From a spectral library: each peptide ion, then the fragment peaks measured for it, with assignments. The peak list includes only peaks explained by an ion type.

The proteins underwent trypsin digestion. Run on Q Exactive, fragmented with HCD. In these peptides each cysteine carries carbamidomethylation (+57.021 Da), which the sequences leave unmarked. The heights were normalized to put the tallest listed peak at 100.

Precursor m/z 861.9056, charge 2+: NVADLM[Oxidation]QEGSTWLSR
-----
175.118 -> 63 <y1>
186.123 -> 100 <a2>
214.118 -> 80 <b2>
262.150 -> 43 <y2>
285.154 -> 24 <b3>
286.137 -> 37 <int VAD>
300.154 -> 24 <int ADL>
375.235 -> 31 <y3>
400.181 -> 26 <b4>
806.414 -> 62 <y7>
935.452 -> 49 <y8>
1063.512 -> 62 <y9>
1210.542 -> 45 <y10>
1438.660 -> 31 <y12>
1509.695 -> 36 <y13>
-----
Confidence: very high, 99%

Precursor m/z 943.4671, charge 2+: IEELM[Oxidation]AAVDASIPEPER
-----
372.177 -> 20 <b3>
401.213 -> 23 <y3>
627.307 -> 100 <y5>
703.330 -> 10 <b6>
740.396 -> 12 <y6>
827.425 -> 26 <y7>
873.436 -> 18 <b8>
898.459 -> 21 <y8>
1013.486 -> 51 <y9>
1112.553 -> 39 <y10>
1183.588 -> 37 <y11>
1254.628 -> 30 <y12>
1401.665 -> 15 <y13>
-----
Confidence: very high, 99%

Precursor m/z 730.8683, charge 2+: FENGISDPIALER
-----
120.081 -> 60 <immonium F>
172.071 -> 12 <int NG>
175.118 -> 12 <y1>
213.086 -> 8 <int DP>
244.092 -> 5 <int EN>
249.122 -> 33 <a2>
277.117 -> 30 <b2>
285.154 -> 17 <int NGI>
301.114 -> 3 <int ENG>
304.160 -> 8 <y2>
326.169 -> 14 <int DPI>
391.159 -> 8 <b3>
417.243 -> 7 <y3>
448.182 -> 16 <b4>
488.281 -> 12 <y4>
533.270 -> 15 <a5>
561.262 -> 3 <b5>
698.416 -> 78 <y6>
763.318 -> 3 <b7>
813.445 -> 19 <y7>
900.474 -> 100 <y8>
1013.557 -> 11 <y9>
1070.578 -> 19 <y10>
1167.594 -> 4 <y11-NH3>
1184.621 -> 21 <y11>
-----
Confidence: very high, 99%

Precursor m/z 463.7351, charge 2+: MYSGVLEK
-----
72.081 -> 7 <immonium V>
84.045 -> 6 <immonium E-H2O>
86.097 -> 100 <immonium L/I>
104.053 -> 48 <immonium M>
129.102 -> 3 <y1-H2O>
136.075 -> 11 <immonium Y>
147.112 -> 6 <y1>
215.137 -> 2 <int LE-CO>
243.132 -> 2 <int LE>
244.129 -> 7 <int SGV>
258.143 -> 5 <y2-H2O>
267.115 -> 49 <a2>
276.154 -> 5 <y2>
295.110 -> 7 <b2>
357.213 -> 2 <int SGVL>
389.238 -> 8 <y3>
545.327 -> 5 <y5>
614.346 -> 2 <y6-H2O>
632.359 -> 44 <y6>
777.415 -> 2 <y7-H2O>
795.422 -> 20 <y7>
-----
Confidence: very high, 99%

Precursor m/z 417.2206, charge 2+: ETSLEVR
-----
60.045 -> 7 <immonium S>
72.081 -> 2 <immonium V>
74.060 -> 4 <immonium T>
86.097 -> 100 <immonium L/I>
102.055 -> 6 <a1>
173.128 -> 12 <int SL-CO>
175.118 -> 12 <y1>
201.123 -> 4 <int SL>
203.102 -> 6 <a2>
213.086 -> 6 <b2-H2O>
231.096 -> 2 <b2>
258.660 -> 2 <y4++>
274.186 -> 24 <y2>
300.117 -> 1 <b3-H2O>
302.176 -> 2 <y5++>
385.215 -> 7 <y3-H2O>
403.228 -> 36 <y3>
516.312 -> 11 <y4>
603.343 -> 24 <y5>
-----
Confidence: very high, 99%